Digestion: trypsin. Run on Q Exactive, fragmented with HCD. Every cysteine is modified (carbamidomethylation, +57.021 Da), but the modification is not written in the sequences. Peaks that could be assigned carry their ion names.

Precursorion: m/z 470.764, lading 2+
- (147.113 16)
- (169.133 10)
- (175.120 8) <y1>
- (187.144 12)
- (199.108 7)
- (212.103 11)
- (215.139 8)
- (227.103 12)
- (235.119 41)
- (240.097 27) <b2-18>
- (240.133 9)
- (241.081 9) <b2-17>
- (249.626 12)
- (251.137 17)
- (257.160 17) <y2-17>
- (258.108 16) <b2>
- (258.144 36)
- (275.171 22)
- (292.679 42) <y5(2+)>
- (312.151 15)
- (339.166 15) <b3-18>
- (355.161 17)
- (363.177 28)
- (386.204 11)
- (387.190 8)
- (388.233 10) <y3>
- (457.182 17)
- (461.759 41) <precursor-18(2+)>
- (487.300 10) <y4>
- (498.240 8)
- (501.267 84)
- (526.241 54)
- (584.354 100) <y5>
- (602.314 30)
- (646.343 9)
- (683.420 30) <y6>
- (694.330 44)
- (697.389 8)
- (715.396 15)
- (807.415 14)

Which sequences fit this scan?
QEVPVNVR
Chance of being right: 0.99
Likely co-fragmented peptide: PHQYPALTPEQK/3 at m/z 470.25, with y1 147.113, b2 235.119, y2 275.171, b3 363.177, y4 501.267, b4 526.241, y5 602.314, b6 694.330, y6 715.396, b7 807.415